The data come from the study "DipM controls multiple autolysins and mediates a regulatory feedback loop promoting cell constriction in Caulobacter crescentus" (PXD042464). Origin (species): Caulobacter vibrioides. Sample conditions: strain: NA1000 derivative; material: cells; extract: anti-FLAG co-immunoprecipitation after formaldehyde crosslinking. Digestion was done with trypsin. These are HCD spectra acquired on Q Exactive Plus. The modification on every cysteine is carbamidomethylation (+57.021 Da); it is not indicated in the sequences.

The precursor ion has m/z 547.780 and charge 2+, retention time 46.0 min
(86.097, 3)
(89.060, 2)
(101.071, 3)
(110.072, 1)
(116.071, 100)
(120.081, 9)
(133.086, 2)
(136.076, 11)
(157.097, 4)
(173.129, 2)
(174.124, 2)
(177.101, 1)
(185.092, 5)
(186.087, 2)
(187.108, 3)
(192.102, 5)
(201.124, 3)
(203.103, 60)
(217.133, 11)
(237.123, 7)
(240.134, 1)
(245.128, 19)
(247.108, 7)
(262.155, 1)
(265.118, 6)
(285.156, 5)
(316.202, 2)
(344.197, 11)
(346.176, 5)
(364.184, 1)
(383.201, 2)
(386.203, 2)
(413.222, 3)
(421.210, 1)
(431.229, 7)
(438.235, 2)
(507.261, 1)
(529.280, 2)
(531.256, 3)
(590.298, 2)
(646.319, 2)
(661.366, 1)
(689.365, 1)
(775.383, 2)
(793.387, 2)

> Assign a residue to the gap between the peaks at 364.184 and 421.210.
A residue mass of 57.021, that of glycine (G), matches the observed gap of 57.026.

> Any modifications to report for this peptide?
No, there is none to report.

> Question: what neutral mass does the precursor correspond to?
It comes to 1093.545 Da, via (m/z − 1.00728) × 2.

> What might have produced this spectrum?
YTVGQPFVSP
ID confidence: 99%
Could also be: -

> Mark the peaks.
116.071 y1 | 203.103 y2 | 265.118 b2 | 364.184 b3 | 421.210 b4 | 646.319 b6 | 793.387 b7 | 185.092 y2-H2O | 431.229 y4-H2O | 247.108 b2-H2O | 346.176 b3-H2O | 531.256 b5-H2O | 775.383 b7-H2O | 237.123 a2 | 157.097 int VG | 173.129 int TV-CO | 186.087 int GQ | 187.108 int VS | 201.124 int TV | 217.133 int PF-CO | 245.128 int PF | 285.156 int VGQ | 344.197 int PFV | 386.203 int TVGQ | 101.071 immonium Q | 120.081 immonium F | 136.076 immonium Y

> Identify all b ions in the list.
b2, b3, b4, b6 and b7.

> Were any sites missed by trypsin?
No missed cleavages.

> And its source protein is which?
Citrate synthase (CCNA_01983, A0A0H3C985), residues 178 to 187.